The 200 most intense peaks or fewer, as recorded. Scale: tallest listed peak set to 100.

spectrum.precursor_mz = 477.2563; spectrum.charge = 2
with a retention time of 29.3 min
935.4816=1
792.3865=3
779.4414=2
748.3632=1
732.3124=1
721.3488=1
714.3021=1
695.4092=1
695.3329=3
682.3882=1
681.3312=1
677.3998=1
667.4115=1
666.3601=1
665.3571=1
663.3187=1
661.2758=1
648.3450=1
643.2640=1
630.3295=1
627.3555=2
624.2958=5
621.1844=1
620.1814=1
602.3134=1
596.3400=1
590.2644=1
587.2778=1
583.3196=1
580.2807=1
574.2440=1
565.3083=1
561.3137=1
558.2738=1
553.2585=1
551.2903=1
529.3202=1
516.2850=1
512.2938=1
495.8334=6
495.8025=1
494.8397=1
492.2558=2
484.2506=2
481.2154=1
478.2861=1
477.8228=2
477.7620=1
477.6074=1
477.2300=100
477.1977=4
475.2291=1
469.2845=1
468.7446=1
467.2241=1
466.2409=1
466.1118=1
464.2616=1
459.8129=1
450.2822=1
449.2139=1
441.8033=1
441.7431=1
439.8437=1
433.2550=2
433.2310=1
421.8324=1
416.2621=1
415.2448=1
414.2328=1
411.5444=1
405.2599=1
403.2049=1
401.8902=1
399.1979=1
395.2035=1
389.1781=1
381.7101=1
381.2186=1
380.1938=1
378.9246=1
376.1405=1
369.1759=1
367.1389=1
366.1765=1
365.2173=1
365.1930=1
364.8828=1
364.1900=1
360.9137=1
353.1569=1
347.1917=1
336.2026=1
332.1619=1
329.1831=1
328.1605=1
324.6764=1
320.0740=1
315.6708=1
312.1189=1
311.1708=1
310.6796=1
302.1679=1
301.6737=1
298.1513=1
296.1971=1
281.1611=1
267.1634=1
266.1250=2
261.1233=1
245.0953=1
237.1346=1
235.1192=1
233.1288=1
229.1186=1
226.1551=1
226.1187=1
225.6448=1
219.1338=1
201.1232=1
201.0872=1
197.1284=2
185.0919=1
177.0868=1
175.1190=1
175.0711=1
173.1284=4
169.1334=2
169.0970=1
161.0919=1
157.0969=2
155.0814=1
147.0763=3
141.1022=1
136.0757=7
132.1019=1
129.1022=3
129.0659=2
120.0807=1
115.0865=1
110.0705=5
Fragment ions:
110.0705  immonium H
132.1019  y1
147.0763  a2
175.0711  b2
201.1232  y2-H2O
219.1338  y2
329.1831  y3-H2O
347.1917  y3
381.2186  y7-H2O^2
381.7101  y7-NH3^2
466.2409  y4-H2O
467.2241  y4-NH3
468.7446  parent-NH3^2
484.2506  y4
565.3083  y5-H2O
583.3196  y5
665.3571  y6-NH3
666.3601  y6-NH3 13C
682.3882  y6
779.4414  y7
Sequences that fit:
1) SSPVVHQSL	99%
Theoretical neutral mass: 952.4978 Da
Precursor mass error: +0.3 ppm
Intensity explained: 10%
Bonds covered: 7 of 8
Species: Homo sapiens

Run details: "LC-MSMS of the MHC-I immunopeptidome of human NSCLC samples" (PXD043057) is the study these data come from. Biological source: Homo sapiens. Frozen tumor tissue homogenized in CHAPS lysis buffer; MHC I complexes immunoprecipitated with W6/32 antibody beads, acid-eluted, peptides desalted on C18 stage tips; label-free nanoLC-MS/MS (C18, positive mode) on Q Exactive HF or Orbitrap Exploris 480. Conditions of this sample: material: lung tumor tissue; clinical group: non-small cell lung carcinoma; extract: MHC class I immunoprecipitation (W6/32), eluted peptides. Digestion: none; peptides measured without protease treatment.